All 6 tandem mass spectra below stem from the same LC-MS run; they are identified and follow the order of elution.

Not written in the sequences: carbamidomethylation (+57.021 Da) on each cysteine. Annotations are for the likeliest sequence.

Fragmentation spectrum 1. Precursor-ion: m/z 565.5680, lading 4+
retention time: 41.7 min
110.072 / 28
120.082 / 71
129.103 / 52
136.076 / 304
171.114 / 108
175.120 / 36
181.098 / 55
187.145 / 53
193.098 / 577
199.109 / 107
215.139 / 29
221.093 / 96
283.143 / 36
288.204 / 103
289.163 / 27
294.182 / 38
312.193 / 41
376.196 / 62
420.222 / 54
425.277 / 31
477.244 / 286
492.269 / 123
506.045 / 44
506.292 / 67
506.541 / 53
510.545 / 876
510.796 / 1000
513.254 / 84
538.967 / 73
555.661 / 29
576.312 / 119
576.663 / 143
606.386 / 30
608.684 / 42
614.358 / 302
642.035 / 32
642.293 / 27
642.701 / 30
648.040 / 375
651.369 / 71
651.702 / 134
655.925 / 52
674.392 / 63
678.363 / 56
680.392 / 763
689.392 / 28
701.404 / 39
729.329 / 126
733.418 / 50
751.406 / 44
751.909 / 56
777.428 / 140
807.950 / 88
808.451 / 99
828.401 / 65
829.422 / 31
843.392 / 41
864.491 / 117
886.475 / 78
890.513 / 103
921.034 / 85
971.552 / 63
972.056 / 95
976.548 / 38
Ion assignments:
175.120,y1 +R
289.163,y3 +GG
376.196,y4 +S
513.254,y5 +H
642.293,y6 +E
729.329,y7 +S
828.401,y8 +V
751.406,y14^2
807.950,y15^2 +L
538.967,y15^3
864.491,y16^2 +L
576.663,y16^3
921.034,y17^2 +L
614.358,y17^3
971.552,y18^2 +T
648.040,y18^3
680.392,y19^3 +P
510.545,y19^4
221.093,b2 +GY
193.098,a2
171.114,PT-CO internal
181.098,PT-H2O internal
187.145,TL-CO internal
199.109,PT internal
215.139,TL internal
294.182,PTL-H2O internal
312.193,PTL internal
425.277,PTLL internal
110.072,Imm-H
120.082,Imm-F
136.076,Imm-Y
510.796,y19^4 iso1
751.909,y14^2 iso1
808.451,y15^2 iso1
972.056,y18^2 iso1
Hits: {"GYPTLLLFRGGKKVSEHSGGR": "almost certain, 99%"}

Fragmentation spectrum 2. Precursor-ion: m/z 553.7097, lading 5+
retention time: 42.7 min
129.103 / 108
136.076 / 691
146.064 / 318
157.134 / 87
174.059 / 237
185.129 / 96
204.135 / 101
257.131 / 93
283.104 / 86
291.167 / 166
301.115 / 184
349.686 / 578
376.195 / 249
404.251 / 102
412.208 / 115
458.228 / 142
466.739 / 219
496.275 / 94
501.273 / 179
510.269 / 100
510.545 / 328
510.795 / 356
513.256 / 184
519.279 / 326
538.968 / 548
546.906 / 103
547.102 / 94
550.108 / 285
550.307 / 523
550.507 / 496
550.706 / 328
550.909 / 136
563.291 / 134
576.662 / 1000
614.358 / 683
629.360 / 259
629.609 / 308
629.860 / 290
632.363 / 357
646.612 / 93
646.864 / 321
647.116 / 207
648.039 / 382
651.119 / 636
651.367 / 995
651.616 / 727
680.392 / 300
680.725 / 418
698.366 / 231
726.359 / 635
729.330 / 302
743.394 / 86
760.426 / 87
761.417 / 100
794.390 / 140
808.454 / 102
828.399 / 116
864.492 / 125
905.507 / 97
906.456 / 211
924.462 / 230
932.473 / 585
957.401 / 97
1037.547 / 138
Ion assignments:
376.195,y4
513.256,y5 +H
257.131,y5^2
729.330,y7 +SE
828.399,y8 +V
501.273,y14^3
538.968,y15^3 +L
864.492,y16^2 +L
576.662,y16^3
614.358,y17^3 +L
648.039,y18^3 +T
680.392,y19^3 +P
563.291,b5
726.359,b6 +Y
412.208,b7^2 +P
924.462,b8 +T
1037.547,b9 +L
519.279,b9^2
632.363,b11^2 +LL
906.456,b8-H2O
510.269,b9-H2O^2
698.366,a6
550.108,p-H2O^5
550.307,p-NH3^5
136.076,Imm-Y
550.507,p-NH3^5 iso1
550.706,p-NH3^5 iso2
550.909,p-NH3^5 iso3
680.725,y19^3 iso1
Hits: {"YSVRGYPTLLLFRGGKKVSEHSGGR": "highly likely, 90%"}

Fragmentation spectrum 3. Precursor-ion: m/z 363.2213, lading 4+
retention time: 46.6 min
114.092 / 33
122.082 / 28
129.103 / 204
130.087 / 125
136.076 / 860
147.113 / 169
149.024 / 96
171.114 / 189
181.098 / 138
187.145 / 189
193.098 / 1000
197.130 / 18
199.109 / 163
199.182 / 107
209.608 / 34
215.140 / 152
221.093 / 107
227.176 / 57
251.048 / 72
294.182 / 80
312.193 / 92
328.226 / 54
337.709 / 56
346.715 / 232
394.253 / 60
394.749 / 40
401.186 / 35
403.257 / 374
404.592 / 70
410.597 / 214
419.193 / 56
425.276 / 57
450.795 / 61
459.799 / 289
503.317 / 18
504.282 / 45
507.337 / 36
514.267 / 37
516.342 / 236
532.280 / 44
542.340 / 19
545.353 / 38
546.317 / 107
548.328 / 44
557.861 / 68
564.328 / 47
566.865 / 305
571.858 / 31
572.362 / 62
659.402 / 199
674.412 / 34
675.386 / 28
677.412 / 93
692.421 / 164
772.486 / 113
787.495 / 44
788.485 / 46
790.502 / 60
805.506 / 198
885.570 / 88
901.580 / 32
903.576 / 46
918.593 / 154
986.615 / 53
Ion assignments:
147.113,y1 +K
545.353,y5
692.421,y6 +F
346.715,y6^2
805.506,y7 +L
403.257,y7^2
918.593,y8 +L
459.799,y8^2
516.342,y9^2 +L
566.865,y10^2 +T
410.597,y11^3 +P
221.093,b2 +GY
419.193,b4 +PT
532.280,b5 +L
129.103,y1-H2O
130.087,y1-NH3
788.485,y7-NH3
557.861,y10-H2O^2
401.186,b4-H2O
514.267,b5-H2O
193.098,a2
504.282,a5
171.114,PT-CO internal
181.098,PT-H2O internal
187.145,TL-CO internal
197.130,TL-H2O internal
199.109,PT internal
199.182,LL-CO internal
215.140,TL internal
227.176,LL internal
294.182,PTL-H2O internal
312.193,PTL internal
328.226,TLL internal
425.276,PTLL internal
136.076,Imm-Y
Hits: {"GYPTLLLFRGGKK": "almost certain, 99%"}

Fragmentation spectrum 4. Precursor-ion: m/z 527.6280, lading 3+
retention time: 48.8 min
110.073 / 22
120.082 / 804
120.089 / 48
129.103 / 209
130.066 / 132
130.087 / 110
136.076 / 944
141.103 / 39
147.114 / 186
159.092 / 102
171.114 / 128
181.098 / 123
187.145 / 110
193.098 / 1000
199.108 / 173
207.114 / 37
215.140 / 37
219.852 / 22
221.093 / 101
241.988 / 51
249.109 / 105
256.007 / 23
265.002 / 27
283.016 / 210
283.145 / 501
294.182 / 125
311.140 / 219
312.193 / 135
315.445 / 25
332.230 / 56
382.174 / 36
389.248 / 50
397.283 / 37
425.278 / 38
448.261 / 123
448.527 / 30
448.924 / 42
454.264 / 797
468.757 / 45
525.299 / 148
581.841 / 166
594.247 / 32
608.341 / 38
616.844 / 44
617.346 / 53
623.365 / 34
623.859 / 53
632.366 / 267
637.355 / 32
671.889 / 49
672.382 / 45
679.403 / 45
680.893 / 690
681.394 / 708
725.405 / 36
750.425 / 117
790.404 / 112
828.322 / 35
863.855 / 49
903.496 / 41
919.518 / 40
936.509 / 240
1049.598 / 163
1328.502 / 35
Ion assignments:
147.114,y1 +K
332.230,y3 +GK
750.425,y6 +FRD
936.509,y7 +W
468.757,y7^2
1049.598,y8 +L
525.299,y8^2
581.841,y9^2 +L
632.366,y10^2 +T
680.893,y11^2 +P
454.264,y11^3
221.093,b2 +GY
129.103,y1-H2O
130.087,y1-NH3
623.365,y10-H2O^2
623.859,y10-NH3^2
671.889,y11-H2O^2
672.382,y11-NH3^2
193.098,a2
171.114,PT-CO internal
181.098,PT-H2O internal
187.145,TL-CO internal
199.108,PT internal
215.140,TL internal
294.182,PTL-H2O internal
312.193,PTL internal
425.278,PTLL internal
120.082,Imm-F
136.076,Imm-Y
159.092,Imm-W
681.394,y11^2 iso1
Hits: {"GYPTLLWFRDGKK": "almost certain, 99%"}

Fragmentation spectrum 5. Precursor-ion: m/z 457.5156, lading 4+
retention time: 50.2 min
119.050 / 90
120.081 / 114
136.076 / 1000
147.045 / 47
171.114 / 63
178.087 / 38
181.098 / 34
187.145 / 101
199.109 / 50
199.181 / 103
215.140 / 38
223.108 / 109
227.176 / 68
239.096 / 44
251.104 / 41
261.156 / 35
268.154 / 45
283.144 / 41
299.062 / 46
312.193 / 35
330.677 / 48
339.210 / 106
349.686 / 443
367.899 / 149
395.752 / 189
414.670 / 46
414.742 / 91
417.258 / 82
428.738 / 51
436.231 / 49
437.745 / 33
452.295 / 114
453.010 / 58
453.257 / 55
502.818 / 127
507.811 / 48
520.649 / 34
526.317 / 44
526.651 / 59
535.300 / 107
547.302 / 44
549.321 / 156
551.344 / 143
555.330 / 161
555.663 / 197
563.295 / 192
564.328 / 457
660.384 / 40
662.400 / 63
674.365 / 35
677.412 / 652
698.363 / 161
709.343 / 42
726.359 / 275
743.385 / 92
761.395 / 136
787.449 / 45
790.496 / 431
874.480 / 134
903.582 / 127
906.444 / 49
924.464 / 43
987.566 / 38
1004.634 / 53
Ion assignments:
261.156,y3 +GGK
417.258,y4 +R
564.328,y5 +F
677.412,y6 +L
339.210,y6^2
790.496,y7 +L
395.752,y7^2
903.582,y8 +L
452.295,y8^2
1004.634,y9 +T
502.818,y9^2
551.344,y10^2 +P
367.899,y10^3
526.317,y14^3
555.330,y15^3 +S
251.104,b2 +YS
563.295,b5 +VRG
726.359,b6 +Y
924.464,b8 +PT
547.302,y5-NH3
660.384,y6-NH3
906.444,b8-H2O
223.108,a2
535.300,a5
698.363,a6
453.010,p-H2O^4
453.257,p-NH3^4
171.114,PT-CO internal
181.098,PT-H2O internal
187.145,TL-CO internal
199.109,PT internal
199.181,LL-CO internal
215.140,TL internal
227.176,LL internal
312.193,PTL internal
120.081,Imm-F
136.076,Imm-Y
526.651,y14^3 iso1
555.663,y15^3 iso1
Hits: {"YSVRGYPTLLLFRGGK": "almost certain, 99%"}

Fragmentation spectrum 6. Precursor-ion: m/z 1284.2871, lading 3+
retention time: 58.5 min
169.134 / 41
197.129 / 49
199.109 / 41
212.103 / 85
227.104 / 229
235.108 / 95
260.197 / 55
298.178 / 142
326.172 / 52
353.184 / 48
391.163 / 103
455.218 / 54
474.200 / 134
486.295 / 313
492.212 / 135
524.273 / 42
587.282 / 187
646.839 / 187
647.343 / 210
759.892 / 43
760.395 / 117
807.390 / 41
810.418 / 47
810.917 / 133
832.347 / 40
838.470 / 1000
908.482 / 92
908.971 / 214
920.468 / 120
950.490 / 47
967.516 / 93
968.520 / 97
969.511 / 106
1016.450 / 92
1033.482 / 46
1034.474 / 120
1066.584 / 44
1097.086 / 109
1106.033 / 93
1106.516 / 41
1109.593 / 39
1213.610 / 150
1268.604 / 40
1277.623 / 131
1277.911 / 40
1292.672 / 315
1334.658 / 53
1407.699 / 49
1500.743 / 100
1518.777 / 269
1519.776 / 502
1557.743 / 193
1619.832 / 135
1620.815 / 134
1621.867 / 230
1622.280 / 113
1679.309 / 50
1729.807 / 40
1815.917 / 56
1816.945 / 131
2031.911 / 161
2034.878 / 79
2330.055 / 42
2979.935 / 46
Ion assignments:
260.197,y2 +LK
486.295,y4 +PE
838.470,y8
967.516,y9 +E
1066.584,y10 +V
1292.672,y12 +PE
646.839,y12^2
1518.777,y14 +PE
759.892,y14^2
1619.832,y15 +T
810.418,y15^2
908.482,y17^2 +PV
950.490,y9-NH3
298.178,PVT internal
326.172,EPV internal
353.184,PPSA internal
455.218,EEPV internal
524.273,PVTPE internal
647.343,y12^2 iso1
968.520,y9 iso1
Hits: {"[+43.0058]-DFQTLENWMLQTLNEEPVTPEPEVEPPSAPELK": "highly likely, 90%"}

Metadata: The biological source of the sample is Homo sapiens. Protease for the digest: trypsin. Fragmented by HCD.